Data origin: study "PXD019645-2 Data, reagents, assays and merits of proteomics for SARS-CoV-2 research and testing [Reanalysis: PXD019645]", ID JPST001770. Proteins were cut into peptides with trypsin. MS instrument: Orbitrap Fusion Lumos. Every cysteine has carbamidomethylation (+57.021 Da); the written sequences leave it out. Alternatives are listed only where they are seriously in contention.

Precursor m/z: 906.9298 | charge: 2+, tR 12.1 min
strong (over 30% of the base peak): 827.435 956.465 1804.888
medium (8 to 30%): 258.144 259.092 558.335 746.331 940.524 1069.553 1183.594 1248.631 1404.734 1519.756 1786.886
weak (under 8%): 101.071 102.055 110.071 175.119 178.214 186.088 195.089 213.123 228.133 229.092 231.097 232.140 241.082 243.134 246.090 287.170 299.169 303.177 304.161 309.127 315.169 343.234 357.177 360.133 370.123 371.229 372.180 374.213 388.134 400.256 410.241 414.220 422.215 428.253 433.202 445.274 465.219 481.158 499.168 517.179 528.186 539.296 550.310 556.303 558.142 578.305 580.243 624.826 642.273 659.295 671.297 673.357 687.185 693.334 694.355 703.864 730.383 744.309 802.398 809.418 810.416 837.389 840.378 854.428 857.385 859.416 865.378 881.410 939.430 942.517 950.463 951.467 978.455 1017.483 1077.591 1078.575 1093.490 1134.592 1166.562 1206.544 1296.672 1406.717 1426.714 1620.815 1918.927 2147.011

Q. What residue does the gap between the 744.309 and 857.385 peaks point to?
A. A residue mass of 113.084, that of leucine or isoleucine (L/I), matches the observed gap of 113.076.

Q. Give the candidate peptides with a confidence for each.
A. EEEELNLPISPEEER, 99%

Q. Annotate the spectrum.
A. 102.055 a(1) | 175.119 y(1) | 231.097 a(2) | 241.082 b(2)-H2O | 259.092 b(2) | 304.161 y(2) | 357.177 ELN internal | 370.123 b(3)-H2O | 388.134 b(3) | 433.202 y(3) | 499.168 b(4)-H2O | 517.179 b(4) | 642.273 y(5)-NH3 | 659.295 y(5) | 744.309 b(6) | 746.331 y(6) | 857.385 b(7) | 859.416 y(7) | 956.465 y(8) | 1069.553 y(9) | 1166.562 y(10)-NH3 | 1183.594 y(10) | 1296.672 y(11)